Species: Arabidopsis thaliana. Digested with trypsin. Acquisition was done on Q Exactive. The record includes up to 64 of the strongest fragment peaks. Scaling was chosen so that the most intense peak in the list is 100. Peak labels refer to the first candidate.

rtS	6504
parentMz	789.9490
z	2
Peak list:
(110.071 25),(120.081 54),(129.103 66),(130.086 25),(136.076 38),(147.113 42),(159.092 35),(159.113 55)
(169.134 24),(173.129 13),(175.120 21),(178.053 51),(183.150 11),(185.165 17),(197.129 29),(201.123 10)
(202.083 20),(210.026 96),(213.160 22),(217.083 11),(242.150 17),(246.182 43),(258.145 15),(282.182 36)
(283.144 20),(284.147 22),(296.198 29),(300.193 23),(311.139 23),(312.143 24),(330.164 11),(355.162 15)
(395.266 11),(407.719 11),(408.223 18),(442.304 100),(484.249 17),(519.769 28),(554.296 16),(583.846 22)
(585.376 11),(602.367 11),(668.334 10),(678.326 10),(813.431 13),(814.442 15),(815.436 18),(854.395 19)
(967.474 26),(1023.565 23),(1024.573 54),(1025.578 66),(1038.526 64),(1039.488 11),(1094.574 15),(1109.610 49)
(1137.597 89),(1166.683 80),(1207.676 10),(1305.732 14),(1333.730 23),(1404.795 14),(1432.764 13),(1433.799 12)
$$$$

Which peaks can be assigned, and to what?
| m/z | ion |
|---|---|
| 129.103 | y1-H2O+ |
| 130.086 | y1-NH3+ |
| 136.076 | imm Y |
| 147.113 | y1+ |
| 246.182 | y2+ |
| 296.198 | VPV internal |
| 395.266 | VPVV internal |
| 442.304 | y4+ |
| 484.249 | b7++ |
| 519.769 | b8++ |
| 854.395 | b6+ |
| 1038.526 | b8+ |
| 1137.597 | b9+ |
| 1333.730 | b11+ |
| 1404.795 | y12-H2O+ |

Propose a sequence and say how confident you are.
RIYEEYLAVPVVK
Match confidence: 99%
Competing matches: none